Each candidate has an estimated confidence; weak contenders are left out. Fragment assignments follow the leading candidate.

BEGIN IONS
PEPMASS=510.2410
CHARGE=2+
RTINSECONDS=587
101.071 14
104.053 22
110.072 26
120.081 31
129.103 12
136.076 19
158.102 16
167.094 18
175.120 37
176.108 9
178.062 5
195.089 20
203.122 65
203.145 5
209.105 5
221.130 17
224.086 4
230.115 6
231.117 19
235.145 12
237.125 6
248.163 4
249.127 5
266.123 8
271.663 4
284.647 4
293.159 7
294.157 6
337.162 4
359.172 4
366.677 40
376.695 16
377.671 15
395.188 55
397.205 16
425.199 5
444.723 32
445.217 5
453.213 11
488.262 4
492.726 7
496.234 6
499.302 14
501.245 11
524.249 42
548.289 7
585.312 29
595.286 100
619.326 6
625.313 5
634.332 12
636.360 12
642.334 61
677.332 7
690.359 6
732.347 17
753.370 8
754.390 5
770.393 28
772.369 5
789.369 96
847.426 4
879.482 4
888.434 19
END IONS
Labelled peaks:
* 175.120 = y1 +R
* 453.213 = y3 +YD
* 524.249 = y4 +A
* 595.286 = y5 +A
* 732.347 = y6 +H
* 366.677 = y6++
* 789.369 = y7 +G
* 395.188 = y7++
* 888.434 = y8 +V
* 444.723 = y8++
* 231.117 = b2 +MV
* 425.199 = b4 +GH
* 496.234 = b5 +A
* 203.122 = a2
* 397.205 = a4
* 167.094 = internal GH-CO
* 195.089 = internal GH
* 209.105 = internal HA
* 294.157 = internal VGH
* 337.162 = internal GHAA
* 104.053 = imm M
* 110.072 = imm H
* 136.076 = imm Y
Assignment: MVGHAAYDR
Match probability: 0.99
Modifications: none
Error: +2.0 ppm
Matched intensity: 61%
Cleavages seen: 7 of 8
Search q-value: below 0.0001
Precursor neutral mass: 1018.467 Da
Further peaks fit a co-eluting peptide: FTQGPGNAAR [z=2] - b2 249.127, y5 488.262, y6 585.312, y7 642.334, y8 770.393

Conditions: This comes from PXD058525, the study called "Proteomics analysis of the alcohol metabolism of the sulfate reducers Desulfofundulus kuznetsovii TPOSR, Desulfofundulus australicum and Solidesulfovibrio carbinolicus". The sample: material: cells; genotype: wild type; treatment: electron donor: methanol; dose: 20 mM; medium: sulfate basal medium with cobalt and vitamin B12; time: mid-exponential phase. Protein digestion was performed with trypsin. Instrument and fragmentation method: Orbitrap Exploris 480, HCD.